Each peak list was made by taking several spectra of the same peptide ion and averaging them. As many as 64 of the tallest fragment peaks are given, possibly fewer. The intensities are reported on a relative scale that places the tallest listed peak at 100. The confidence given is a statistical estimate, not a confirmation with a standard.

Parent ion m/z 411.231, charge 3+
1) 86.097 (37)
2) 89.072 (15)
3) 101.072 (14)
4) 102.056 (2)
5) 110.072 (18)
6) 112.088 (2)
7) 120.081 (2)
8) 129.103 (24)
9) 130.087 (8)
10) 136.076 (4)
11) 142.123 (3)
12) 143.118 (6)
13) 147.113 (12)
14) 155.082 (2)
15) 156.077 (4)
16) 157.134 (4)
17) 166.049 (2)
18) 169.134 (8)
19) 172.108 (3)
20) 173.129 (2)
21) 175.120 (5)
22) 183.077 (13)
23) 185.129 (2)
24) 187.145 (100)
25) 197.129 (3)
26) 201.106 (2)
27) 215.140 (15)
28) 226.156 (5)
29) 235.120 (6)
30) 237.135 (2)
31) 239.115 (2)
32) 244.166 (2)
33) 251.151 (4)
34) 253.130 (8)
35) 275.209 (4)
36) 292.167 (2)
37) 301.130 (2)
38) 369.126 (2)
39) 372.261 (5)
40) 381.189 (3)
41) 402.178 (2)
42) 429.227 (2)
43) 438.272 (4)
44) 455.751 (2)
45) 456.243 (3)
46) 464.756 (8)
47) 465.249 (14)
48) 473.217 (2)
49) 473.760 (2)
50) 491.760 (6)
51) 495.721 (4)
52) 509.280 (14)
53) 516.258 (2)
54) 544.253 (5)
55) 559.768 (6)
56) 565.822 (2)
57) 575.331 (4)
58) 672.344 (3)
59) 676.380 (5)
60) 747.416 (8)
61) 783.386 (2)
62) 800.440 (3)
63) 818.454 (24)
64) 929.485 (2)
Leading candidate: TLAQAATHYKK
Confidence: 99%
Mods: none
Explained intensity: 72%
Backbone bonds with an ion: 10 of 10
Source protein: Methyl-accepting chemotaxis protein II (tar, P07017)
Residues: 96-106
Taxon: Escherichia coli
Order not shown by the fragments: none
Annotated peaks:
86.097 imm L/I
101.072 imm Q
110.072 imm H
129.103 y1-H2O
130.087 y1-NH3
136.076 imm Y
147.113 y1
157.134 internal LA-CO
185.129 internal LA
187.145 a2
197.129 b2-H2O
215.140 b2
239.115 internal TH
275.209 y2
292.167 internal YK
301.130 internal HY
381.189 internal AATH
402.178 internal THY
429.227 internal HYK
438.272 y3
464.756 y8-H2O 2+
465.249 y8-NH3 2+
473.217 internal ATHY
473.760 y8 2+
509.280 y9 2+
565.822 y10 2+
575.331 y4
676.380 y5
747.416 y6
800.440 y7-H2O
818.454 y7
929.485 y8-NH3

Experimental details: Organism: Escherichia coli. The method of fragmentation was HCD.